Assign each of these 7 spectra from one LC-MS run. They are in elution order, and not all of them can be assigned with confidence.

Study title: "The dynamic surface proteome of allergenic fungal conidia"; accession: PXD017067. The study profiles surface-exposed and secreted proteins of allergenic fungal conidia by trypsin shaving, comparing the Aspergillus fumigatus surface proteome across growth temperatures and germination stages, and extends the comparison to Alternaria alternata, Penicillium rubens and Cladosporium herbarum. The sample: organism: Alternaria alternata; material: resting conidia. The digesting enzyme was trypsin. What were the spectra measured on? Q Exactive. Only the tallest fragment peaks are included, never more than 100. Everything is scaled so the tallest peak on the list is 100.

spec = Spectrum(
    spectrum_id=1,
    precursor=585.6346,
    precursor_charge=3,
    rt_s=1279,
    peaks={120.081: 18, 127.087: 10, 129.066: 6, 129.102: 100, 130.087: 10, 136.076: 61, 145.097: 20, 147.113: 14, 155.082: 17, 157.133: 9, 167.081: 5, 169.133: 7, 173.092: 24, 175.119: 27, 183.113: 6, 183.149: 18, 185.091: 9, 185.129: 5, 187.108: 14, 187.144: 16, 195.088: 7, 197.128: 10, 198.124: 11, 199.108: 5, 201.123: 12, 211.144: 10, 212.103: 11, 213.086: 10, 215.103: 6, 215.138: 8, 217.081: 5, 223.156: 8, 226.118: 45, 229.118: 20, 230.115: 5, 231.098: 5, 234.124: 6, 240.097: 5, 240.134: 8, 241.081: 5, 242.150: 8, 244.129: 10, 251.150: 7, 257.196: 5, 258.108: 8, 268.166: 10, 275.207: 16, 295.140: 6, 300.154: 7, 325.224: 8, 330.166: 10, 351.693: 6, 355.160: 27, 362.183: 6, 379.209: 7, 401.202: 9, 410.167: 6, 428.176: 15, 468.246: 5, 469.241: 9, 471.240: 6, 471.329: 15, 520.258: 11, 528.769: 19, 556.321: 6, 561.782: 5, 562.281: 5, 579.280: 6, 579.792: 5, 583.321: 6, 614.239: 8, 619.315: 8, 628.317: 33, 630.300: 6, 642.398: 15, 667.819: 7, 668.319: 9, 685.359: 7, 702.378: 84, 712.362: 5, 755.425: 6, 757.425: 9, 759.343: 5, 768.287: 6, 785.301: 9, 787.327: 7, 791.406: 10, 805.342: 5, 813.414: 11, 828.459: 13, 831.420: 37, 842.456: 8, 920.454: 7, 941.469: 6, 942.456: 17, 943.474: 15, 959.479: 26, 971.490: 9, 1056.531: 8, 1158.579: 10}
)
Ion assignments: y1 (147.113), y2 (275.207), y4 (471.329), y6 (642.398), y7 (757.425), y7^2 (379.209), y8 (828.459), y9 (943.474), y12 (1158.579), y12^2 (579.792), y13^2 (628.317), b2 (173.092), b4 (401.202), y1-18 (129.102), y1-17 (130.087), y2-18 (257.196), y13-18^2 (619.315), b2-18 (155.082), b3-18 (268.166), a2 (145.097)
Ranking: {"ATIDVPGGTDADGNPVKK": "near certain, 99%"}

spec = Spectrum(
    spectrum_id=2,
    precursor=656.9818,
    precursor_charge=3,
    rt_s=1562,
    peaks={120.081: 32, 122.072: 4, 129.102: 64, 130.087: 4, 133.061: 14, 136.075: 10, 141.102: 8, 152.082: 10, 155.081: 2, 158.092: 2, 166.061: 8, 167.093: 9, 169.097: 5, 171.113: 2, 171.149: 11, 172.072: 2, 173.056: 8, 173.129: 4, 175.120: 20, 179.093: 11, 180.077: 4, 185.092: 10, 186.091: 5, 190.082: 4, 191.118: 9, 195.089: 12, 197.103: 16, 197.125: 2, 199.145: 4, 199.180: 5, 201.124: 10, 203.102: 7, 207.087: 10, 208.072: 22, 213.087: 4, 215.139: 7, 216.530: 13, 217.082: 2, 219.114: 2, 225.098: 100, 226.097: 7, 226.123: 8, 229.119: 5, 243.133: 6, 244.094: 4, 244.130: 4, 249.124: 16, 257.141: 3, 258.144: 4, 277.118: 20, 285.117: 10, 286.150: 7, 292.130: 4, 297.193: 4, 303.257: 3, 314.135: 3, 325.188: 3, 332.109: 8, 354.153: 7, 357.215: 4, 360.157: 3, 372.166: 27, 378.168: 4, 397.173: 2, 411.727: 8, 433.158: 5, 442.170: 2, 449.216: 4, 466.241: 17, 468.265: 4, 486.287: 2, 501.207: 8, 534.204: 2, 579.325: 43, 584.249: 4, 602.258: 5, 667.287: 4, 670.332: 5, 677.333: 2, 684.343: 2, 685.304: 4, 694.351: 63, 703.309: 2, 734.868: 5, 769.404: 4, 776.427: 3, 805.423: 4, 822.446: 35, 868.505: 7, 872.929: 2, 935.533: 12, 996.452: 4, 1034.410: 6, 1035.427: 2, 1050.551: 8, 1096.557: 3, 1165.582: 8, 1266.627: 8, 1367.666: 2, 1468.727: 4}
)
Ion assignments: y1 (175.120), y3 (466.241), y4 (579.325), y5 (694.351), y6 (822.446), y6^2 (411.727), y7 (935.533), y7^2 (468.265), y8 (1050.551), y9 (1165.582), y10 (1266.627), y11 (1367.666), y11^2 (684.343), y12 (1468.727), y12^2 (734.868), y14^2 (872.929), b2 (225.098), b3 (372.166), b4 (501.207), b5 (602.258), b6 (703.309), b9 (1034.410), y1-17 (158.092), y2-17 (286.150), y3-17 (449.216), y5-17 (677.333), y6-17 (805.423), b2-18 (207.087), b3-18 (354.153), b5-18 (584.249), a2 (197.103), internal TT-18 (185.092), internal DI-28 (201.124), internal TT (203.102), internal TD (217.082), internal DI (229.119), internal KD (244.130), internal FE-28 (249.124), internal FE (277.118), internal YQ (292.130), internal TDD (332.109), internal DIK (357.215), internal FET-18 (360.157), internal FET (378.168), internal TTDD (433.158), immonium F (120.081), immonium Y (136.075)
Ranking: {"SHFETTTDDIKDIYQR": "near certain, 99%"}

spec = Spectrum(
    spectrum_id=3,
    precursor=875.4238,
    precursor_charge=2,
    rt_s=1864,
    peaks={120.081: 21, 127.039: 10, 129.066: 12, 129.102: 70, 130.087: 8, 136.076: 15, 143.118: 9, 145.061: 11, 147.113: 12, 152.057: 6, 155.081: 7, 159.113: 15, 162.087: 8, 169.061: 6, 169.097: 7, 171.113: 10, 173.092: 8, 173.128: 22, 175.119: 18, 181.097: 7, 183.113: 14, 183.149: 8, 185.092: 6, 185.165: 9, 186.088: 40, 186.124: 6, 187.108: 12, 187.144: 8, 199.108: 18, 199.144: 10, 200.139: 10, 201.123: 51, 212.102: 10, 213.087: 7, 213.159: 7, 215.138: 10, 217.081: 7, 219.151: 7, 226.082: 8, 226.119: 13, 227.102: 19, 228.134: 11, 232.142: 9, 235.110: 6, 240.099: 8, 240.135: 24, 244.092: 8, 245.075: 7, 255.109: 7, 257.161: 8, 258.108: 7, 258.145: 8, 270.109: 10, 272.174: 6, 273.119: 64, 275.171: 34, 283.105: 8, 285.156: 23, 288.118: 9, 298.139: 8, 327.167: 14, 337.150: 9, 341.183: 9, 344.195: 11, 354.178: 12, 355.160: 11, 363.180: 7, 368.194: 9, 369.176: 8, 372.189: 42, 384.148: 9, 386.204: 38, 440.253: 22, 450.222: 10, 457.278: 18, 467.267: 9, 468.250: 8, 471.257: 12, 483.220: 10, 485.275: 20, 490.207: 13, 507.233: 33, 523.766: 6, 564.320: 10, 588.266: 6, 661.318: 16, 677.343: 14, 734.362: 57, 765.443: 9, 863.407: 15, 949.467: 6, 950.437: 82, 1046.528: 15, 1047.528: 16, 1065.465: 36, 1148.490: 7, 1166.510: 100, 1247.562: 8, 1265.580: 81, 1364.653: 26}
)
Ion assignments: y1 (175.119), y2 (232.142), y3 (363.180), y5 (507.233), y7 (677.343), y8 (734.362), y9 (863.407), y10 (950.437), y11 (1065.465), y12 (1166.510), y13 (1265.580), y14 (1364.653), b2 (201.123), b3 (258.145), b4 (386.204), b5 (485.275), y5-17 (490.207), y13-18 (1247.562), b2-18 (183.113), b3-18 (240.135), b4-18 (368.194), b4-17 (369.176), b5-18 (467.267), b5-17 (468.250), a2 (173.128), a5 (457.278), internal GI-28 (143.118), internal SG (145.061), internal GI (171.113), internal GQ (186.088), internal VV (199.144), internal QV-28 (200.139), internal TD (217.081), internal EGG-18 (226.082), internal QV (228.134), internal EGG (244.092), internal SGQ-18 (255.109), internal SGQ (273.119), internal GQV (285.156), internal SGQV (372.189)
Ranking: {"LSGQVVTDSEGGIGSMGR": "near certain, 99%"}

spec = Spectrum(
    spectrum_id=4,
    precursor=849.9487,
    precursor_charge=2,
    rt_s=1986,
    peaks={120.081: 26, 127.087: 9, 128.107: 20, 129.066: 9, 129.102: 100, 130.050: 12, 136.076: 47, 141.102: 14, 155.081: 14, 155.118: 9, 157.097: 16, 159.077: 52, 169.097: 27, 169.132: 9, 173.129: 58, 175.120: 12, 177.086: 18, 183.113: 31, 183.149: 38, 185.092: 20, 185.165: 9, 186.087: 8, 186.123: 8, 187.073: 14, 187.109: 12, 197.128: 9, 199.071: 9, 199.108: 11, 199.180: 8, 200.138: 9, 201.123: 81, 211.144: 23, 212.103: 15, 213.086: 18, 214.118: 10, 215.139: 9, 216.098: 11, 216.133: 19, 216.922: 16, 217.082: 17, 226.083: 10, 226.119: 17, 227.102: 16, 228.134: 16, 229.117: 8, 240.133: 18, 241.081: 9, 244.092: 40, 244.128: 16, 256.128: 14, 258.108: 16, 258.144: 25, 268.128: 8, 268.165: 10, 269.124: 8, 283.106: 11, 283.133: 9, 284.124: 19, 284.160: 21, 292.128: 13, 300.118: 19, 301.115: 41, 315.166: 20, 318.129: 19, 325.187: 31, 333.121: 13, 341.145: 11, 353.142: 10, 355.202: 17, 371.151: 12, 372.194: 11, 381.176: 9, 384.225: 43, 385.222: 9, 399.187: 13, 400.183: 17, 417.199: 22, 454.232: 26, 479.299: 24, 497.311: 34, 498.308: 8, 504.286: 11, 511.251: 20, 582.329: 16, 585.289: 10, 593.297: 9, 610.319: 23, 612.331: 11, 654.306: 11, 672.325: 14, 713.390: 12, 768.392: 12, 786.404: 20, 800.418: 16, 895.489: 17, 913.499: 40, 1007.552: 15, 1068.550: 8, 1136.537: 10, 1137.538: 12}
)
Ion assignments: y2 (177.086), y8 (786.404), b2 (201.123), b4 (417.199), b6 (585.289), b7 (672.325), b8 (800.418), b9 (913.499), y2-18 (159.077), y3-18 (258.144), y4-18 (315.166), y8-18 (768.392), b2-18 (183.113), b3-18 (284.160), b4-18 (399.187), b7-18 (654.306), b9-18 (895.489), a2 (173.129), internal GVG (214.118), internal PAS (256.128), internal NEG-18 (283.106), internal DPA (284.124), internal TTD-18 (300.118), internal NEG (301.115), internal TTD (318.129), internal PIN (325.187), internal PASK (384.225), internal NEGV (400.183), internal PINE (454.232), internal PASKI (497.311), internal PINEG (511.251), internal PINEGV (610.319)
Ranking: {"VTTDPASKIPINEGVGT": "very likely, 90%"}

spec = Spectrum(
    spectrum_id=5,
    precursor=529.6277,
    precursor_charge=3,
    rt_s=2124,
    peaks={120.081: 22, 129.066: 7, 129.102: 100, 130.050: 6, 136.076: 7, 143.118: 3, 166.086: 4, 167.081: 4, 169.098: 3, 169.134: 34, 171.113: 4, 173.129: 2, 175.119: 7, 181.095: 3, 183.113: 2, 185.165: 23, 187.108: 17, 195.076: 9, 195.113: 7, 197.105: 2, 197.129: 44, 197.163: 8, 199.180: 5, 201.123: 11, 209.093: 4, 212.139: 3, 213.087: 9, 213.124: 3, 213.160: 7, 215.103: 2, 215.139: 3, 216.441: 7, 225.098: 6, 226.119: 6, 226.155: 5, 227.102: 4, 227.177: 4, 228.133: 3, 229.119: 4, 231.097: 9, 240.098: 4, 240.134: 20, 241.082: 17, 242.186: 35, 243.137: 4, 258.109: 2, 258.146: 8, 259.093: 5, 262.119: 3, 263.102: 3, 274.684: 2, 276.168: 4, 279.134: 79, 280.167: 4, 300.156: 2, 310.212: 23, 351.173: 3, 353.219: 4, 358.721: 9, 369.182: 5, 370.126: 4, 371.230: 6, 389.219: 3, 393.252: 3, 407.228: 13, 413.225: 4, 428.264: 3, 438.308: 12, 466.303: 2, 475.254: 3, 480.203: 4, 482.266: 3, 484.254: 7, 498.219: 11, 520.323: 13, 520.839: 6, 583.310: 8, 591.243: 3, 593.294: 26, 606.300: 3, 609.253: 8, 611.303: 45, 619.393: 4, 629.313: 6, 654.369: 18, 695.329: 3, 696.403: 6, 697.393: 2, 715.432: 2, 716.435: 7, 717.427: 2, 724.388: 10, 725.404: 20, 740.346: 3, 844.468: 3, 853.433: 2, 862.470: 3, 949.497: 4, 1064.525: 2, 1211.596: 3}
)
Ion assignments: y2 (279.134), y3 (407.228), y6 (716.435), y6^2 (358.721), b2 (259.093), b5 (629.313), y3-18 (389.219), b2-18 (241.082), b3-18 (370.126), b4-18 (498.219), b5-18 (611.303), b6-18 (724.388), b7-18 (853.433), a2 (231.097), internal PVL (310.212), internal EKL-18 (353.219), internal EKL (371.230), internal PVLK (438.308), immonium Y (136.076)
Ranking: {"EEEKLIEPVLKPY": "near certain, 99%"}

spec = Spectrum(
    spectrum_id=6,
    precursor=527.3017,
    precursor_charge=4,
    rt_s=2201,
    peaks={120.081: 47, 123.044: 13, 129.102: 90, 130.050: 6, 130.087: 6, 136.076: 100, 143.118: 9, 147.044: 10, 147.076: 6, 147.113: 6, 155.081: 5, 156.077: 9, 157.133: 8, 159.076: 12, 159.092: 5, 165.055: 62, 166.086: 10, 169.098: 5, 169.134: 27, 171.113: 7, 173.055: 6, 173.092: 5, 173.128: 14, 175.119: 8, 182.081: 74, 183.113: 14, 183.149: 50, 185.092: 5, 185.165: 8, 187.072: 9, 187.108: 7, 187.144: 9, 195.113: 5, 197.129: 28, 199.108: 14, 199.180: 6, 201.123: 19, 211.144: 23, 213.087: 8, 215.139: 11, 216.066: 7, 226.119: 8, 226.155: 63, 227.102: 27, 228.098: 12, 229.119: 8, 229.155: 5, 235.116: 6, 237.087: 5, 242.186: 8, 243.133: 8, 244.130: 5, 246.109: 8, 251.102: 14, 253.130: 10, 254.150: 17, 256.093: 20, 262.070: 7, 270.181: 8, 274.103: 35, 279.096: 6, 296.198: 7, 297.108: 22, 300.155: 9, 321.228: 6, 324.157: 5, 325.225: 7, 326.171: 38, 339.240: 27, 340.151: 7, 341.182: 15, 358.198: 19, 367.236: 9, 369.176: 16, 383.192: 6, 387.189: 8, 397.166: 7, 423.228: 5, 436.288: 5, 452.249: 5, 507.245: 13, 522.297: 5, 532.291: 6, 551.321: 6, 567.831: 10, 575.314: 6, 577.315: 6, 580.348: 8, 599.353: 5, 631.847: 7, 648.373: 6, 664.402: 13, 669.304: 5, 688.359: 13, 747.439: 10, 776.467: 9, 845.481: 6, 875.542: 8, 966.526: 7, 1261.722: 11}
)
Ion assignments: y1 (182.081), y2 (297.108), y4 (507.245), y7 (845.481), b2 (173.055), b3 (274.103), b4 (387.189), b9 (966.526), b10^2 (532.291), b12 (1261.722), y2-18 (279.096), b3-18 (256.093), b4-18 (369.176), a3 (246.109), internal PVV (296.198), internal PEP (324.157), internal VPK (325.225), internal EPV (326.171), internal IKP (339.240), internal PKIP (436.288), internal PKPE (452.249), internal PKPEPV (648.373), internal PKIPID (664.402), immonium Y (136.076)
Ranking: {"DGTIKPKPEPVVPKIPIDY": "near certain, 99%"}

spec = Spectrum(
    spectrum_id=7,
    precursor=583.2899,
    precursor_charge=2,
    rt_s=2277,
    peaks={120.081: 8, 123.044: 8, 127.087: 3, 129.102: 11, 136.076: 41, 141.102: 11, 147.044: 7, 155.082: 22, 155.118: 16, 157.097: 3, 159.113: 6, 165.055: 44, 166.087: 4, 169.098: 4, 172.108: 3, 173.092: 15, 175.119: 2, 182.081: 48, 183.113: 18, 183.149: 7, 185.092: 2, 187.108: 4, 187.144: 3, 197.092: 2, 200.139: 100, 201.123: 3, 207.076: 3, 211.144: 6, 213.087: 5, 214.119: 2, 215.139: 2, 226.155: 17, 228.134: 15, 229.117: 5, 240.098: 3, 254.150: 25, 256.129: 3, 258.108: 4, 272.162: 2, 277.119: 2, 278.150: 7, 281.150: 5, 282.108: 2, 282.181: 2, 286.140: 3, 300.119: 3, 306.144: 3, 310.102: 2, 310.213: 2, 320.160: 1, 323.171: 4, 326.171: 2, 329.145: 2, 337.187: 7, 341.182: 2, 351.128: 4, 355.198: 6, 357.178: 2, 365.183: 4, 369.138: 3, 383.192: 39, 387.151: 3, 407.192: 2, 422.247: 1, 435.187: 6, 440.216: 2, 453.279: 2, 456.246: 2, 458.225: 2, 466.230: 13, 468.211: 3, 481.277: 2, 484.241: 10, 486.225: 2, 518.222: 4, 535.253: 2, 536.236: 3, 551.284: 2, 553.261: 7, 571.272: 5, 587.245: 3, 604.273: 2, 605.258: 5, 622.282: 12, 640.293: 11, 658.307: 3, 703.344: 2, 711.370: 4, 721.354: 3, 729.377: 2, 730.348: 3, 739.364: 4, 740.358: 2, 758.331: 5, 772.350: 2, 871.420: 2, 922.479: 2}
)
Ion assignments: y1 (182.081), y2 (281.150), b2 (228.134), b5 (481.277), b7 (711.370), b4-17 (365.183), a2 (200.139), a5 (453.279), internal PGV (254.150), internal GVE (286.140), internal PGVE (383.192), internal PGVET (484.241), internal PGVETS (571.272), immonium Y (136.076)
Ranking: {"NIPGVETSSVY": "likely, 65%", "none of these": "long shot, 35%"}